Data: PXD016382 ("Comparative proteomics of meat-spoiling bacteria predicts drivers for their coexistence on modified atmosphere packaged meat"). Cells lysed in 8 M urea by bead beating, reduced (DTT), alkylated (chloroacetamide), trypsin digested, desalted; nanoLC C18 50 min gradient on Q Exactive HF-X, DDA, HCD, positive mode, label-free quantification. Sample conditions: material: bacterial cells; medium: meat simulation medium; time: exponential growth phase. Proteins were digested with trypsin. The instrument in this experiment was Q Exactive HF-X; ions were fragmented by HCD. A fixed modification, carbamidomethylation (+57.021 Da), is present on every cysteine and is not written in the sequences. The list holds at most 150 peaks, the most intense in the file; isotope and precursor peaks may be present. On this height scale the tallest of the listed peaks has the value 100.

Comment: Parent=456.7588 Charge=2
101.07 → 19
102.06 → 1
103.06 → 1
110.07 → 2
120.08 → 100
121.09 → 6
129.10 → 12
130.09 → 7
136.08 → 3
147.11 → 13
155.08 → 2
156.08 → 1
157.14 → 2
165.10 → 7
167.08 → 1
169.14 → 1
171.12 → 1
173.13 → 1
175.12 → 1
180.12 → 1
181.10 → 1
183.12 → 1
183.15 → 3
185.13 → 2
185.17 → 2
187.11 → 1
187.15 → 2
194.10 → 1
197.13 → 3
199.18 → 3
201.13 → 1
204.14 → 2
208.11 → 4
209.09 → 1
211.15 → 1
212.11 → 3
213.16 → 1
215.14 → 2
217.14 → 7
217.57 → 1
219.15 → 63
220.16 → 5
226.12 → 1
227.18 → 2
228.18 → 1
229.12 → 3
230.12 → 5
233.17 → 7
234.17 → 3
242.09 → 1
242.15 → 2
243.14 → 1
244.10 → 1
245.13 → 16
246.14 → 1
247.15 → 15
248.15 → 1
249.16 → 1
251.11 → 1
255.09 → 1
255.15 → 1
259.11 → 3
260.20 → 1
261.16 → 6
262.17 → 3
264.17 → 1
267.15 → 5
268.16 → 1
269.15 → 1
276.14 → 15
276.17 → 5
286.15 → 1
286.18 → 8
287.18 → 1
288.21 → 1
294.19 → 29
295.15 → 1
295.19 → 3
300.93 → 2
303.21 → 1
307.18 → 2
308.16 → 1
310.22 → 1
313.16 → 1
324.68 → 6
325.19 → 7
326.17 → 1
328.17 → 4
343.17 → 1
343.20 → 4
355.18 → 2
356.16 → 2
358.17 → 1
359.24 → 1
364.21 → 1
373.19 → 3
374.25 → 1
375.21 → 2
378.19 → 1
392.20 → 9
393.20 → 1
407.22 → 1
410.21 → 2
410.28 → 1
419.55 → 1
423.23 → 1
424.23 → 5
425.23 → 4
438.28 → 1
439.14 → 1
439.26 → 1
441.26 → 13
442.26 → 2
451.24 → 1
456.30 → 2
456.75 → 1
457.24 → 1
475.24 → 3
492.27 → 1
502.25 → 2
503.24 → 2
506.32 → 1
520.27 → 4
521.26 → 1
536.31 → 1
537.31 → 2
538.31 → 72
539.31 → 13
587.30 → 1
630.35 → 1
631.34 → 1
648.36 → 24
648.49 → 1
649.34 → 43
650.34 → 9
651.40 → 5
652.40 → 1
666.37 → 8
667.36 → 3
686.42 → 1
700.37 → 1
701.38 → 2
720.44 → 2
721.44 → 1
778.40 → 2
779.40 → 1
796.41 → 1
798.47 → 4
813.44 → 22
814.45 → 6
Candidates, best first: {"VFQPFFK": "very high"}
Modified residues: none
Elemental formula: C48H65N9O9
Precursor error: +13.7 ppm
Intensity explained: 69%
Neutral mass: 911.503 Da
Assignments: 101.07 is Imm-Q, 120.08 is Imm-F, 121.09 is Imm-F iso1, 129.10 is y1-H2O, 130.09 is y1-NH3, 147.11 is y1, 217.14 is internal PF-CO, 219.15 is a2, 220.16 is a2 iso1, 226.12 is internal QP, 245.13 is internal PF, 246.14 is internal PF iso1, 247.15 is b2, 248.15 is b2 iso1, 267.15 is internal FF-CO, 268.16 is internal FF-CO iso1, 276.14 is internal FQ, 276.17 is y2-H2O, 294.19 is y2, 295.15 is internal FF, 295.19 is y2 iso1, 373.19 is internal FQP, 375.21 is b3, 392.20 is internal PFF, 393.20 is internal PFF iso1, 407.22 is y6²⁺, 424.23 is y3-NH3, 441.26 is y3, 442.26 is y3 iso1, 520.27 is internal FQPF, 538.31 is y4, 539.31 is y4 iso1, 649.34 is y5-NH3, 666.37 is y5, 796.41 is y6-NH3, 813.44 is y6, 814.45 is y6 iso1